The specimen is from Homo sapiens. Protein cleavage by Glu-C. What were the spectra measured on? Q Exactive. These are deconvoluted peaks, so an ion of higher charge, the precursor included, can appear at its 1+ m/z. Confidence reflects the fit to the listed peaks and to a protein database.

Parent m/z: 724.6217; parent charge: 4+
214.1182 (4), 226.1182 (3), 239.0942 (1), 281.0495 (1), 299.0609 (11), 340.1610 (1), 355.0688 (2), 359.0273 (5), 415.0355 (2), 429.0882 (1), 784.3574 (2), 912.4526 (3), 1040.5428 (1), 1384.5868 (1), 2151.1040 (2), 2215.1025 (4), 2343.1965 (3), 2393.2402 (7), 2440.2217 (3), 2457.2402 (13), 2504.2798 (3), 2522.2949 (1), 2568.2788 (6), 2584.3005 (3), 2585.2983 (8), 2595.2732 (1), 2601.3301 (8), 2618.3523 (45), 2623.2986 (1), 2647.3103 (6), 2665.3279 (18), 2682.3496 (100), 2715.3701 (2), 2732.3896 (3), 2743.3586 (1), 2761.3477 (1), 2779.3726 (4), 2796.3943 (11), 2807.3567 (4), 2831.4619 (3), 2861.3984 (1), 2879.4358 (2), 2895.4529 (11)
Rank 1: VNPQNKAARLQISM(ox)C(cam)QKKAKEH(cam)NE
Certainty: unlikely, 20%
Next best: VNPQNKAARLQISM(ox)C(cam)QKKAK(cam)EHNE - unlikely, 10%
Observed mass: 2894.458 Da
Fragment assignments for the leading candidate:
y(6) 784.3574
y(7) 912.4526
y(8) 1040.5428
y(18) 2215.1025
y(19) 2343.1965
y(20) 2457.2402
y(21) 2585.2983
y(22) 2682.3496
y(23) 2796.3943
b(2) 214.1182
y(18)-CH4SO 2151.1040
y(20)-CH4SO 2393.2402
y(20)-NH3 2440.2217
y(21)-NH3 2568.2788
y(22)-CH4SO 2618.3523
y(22)-NH3 2665.3279
y(23)-CH4SO 2732.3896
y(23)-NH3 2779.3726
precursor 2895.4529
int(PQ) 226.1182
int(NPQ) 340.1610